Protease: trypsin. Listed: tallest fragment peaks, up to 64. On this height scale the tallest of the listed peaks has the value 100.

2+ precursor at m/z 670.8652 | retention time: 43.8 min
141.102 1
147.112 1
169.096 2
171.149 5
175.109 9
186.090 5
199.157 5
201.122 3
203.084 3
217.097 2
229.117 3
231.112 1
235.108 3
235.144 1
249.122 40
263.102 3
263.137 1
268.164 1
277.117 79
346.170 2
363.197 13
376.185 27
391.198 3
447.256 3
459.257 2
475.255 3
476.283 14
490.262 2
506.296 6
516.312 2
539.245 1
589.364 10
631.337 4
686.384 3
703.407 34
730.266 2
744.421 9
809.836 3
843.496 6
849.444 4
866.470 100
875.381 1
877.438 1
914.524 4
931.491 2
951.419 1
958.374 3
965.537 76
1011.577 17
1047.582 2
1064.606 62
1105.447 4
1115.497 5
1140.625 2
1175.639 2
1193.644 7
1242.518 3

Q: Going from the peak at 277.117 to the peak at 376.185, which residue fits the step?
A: The gap is 99.068, which matches valine (V), residue mass 99.068.

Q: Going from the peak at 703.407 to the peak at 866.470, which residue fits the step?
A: The spacing of 163.063 matches tyrosine (Y), whose residue mass is 163.063.

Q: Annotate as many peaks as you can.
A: internal LS (201.12), internal EV (229.12), internal VY-CO (235.14), a2+ (249.12), internal VY (263.14), b2+ (277.12), y3-NH3+ (346.17), y3+ (363.20), b3+ (376.19), internal YNL (391.20), a4+ (447.26), y4-NH3+ (459.26), b4+ (475.26), y4+ (476.28), internal VYNL (490.26), y5+ (589.36), y6-NH3+ (686.38), y6+ (703.41), y7-NH3+ (849.44), y7+ (866.47), y8+ (965.54), y9-NH3+ (1047.58), y9+ (1064.61), y10-H2O+ (1175.64), y10+ (1193.64)

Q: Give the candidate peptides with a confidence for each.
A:
  FEVVYNLLSTR, probability 0.99

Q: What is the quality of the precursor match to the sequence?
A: We calculate m/z 670.8641, so the error is +1.7 ppm.

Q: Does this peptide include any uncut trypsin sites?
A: Zero.

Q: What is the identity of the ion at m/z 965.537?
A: Assignment for m/z 965.537: y8+, i.e. the last 8 residues (VYNLLSTR), charge 1+.